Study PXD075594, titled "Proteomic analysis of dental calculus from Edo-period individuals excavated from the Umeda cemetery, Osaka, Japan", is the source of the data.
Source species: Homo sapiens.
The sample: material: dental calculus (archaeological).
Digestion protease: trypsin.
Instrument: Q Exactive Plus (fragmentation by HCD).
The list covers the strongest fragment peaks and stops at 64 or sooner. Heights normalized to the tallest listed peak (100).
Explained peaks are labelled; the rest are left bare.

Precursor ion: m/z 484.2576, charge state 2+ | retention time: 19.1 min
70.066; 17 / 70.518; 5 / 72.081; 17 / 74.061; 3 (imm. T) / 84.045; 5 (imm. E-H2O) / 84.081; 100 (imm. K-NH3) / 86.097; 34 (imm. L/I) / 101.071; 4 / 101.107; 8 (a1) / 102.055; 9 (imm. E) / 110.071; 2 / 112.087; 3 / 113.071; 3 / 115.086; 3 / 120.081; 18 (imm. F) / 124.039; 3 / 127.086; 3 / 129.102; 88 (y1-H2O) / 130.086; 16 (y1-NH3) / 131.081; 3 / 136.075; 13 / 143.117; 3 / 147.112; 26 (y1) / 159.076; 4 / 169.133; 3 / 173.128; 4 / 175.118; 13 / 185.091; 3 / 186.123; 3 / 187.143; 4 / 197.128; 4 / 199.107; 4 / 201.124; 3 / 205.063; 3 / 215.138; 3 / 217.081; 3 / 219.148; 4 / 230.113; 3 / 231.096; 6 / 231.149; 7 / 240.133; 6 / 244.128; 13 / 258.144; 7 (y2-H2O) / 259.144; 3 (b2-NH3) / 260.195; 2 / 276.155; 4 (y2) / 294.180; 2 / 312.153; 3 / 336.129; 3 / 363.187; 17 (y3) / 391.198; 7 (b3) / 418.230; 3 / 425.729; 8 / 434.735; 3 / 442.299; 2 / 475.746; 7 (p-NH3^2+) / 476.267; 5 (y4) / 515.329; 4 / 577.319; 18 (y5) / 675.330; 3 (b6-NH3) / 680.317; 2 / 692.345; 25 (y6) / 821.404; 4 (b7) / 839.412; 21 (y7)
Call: KFDTISEK, almost certain
PTMs: none
Intensity explained: 68%
Bond coverage: 7 of 7
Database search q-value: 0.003
Observed mass: 966.501 Da
Cleavage: one end was not made by the enzyme